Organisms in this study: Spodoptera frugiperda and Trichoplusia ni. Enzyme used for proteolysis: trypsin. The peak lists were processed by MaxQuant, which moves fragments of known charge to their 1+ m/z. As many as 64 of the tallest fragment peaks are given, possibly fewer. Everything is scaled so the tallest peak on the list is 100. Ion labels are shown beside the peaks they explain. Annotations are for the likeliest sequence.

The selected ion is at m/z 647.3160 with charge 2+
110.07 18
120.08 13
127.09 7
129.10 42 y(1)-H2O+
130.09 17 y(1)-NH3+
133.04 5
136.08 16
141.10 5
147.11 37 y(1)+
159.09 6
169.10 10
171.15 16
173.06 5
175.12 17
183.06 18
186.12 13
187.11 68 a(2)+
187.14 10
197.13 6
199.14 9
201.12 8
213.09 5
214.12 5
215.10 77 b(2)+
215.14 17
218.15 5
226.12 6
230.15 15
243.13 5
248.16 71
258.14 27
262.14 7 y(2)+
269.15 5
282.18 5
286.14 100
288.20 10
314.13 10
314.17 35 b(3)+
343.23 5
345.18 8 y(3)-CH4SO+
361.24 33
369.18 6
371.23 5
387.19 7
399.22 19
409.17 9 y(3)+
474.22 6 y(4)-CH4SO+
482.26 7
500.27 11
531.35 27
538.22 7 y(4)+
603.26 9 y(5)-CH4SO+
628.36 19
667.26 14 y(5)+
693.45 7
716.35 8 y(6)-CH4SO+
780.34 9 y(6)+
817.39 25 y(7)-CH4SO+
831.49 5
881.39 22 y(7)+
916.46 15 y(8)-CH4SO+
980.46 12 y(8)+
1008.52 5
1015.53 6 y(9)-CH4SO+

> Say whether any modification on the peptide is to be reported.
Yes, modified as follows: oxidation on M9.

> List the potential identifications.
DVVVTIEEM(+15.99)DK
How sure: firm, 99%

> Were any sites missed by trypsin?
None were missed.

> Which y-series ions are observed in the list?
y1, y2, y3, y4, y5, y6, y7 and y8.

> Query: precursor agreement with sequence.
Calculation gives m/z 647.3158, hence an error of +0.4 ppm.

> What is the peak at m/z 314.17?
m/z 314.17 is b(3)+: the first 3 residues (DVV), charge 1+.